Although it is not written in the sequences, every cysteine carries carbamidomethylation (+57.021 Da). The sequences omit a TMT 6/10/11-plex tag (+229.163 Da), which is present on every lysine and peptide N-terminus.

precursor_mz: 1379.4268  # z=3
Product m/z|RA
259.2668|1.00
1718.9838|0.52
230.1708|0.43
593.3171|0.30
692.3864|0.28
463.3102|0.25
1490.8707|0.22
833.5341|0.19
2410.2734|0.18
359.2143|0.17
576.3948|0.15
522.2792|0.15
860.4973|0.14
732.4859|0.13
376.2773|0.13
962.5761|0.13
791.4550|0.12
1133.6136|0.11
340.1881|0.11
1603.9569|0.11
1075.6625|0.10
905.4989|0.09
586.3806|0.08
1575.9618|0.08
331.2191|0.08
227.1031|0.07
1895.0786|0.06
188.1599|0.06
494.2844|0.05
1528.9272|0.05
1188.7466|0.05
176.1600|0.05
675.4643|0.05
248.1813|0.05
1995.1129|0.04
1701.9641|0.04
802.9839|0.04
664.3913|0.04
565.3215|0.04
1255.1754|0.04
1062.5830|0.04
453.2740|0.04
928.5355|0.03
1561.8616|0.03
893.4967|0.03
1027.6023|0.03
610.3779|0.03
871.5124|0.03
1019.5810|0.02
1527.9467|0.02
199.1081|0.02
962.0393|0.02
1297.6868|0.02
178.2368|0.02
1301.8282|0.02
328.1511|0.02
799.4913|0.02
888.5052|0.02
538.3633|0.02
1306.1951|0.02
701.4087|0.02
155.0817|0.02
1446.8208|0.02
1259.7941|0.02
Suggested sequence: EYAVVNLDKLNGFAEGTEVTPELLLETGVISK
Probability: 0.90
Formula: C179[13C]12H310N39[15N]3O58
Monoisotopic mass: 4135.2913 Da
Error: -7.9 ppm
Explained intensity: 58%
Bond coverage: 19 of 31
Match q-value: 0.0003
Protein: Large ribosomal subunit protein uL15 (rplO, P19946)
Organism: Bacillus subtilis
Residues the ladder does not order: L7-D8, N11-E22
Marked peaks: 199.1081 is internal TP, 227.1031 is internal PE, 230.1708 is intact tag, 328.1511 is internal TPE, 331.2191 is a_1, 340.1881 is internal PEL, 359.2143 is b_1, 376.2773 is y_1, 453.2740 is internal PELL, 463.3102 is y_2, 494.2844 is a_2, 522.2792 is b_2, 565.3215 is a_3, 576.3948 is y_3, 586.3806 is internal LDK, 593.3171 is b_3, 664.3913 is a_4, 675.4643 is y_4, 692.3864 is b_4, 732.4859 is y_5, 791.4550 is b_5, 833.5341 is y_6, 905.4989 is b_6, 962.5761 is y_7, 1075.6625 is y_8, 1133.6136 is b_8, 1188.7466 is y_9, 1301.8282 is y_10, 1490.8707 is b_9, 1575.9618 is a_10, 1603.9569 is b_10

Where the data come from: The specimen is from Bacillus subtilis PY79. The sample: strain: PY79; material: mature spores; extract: high pH reversed-phase peptide fraction; fraction: 4. Enzyme used for proteolysis: trypsin. Analysis was carried out on Orbitrap Fusion.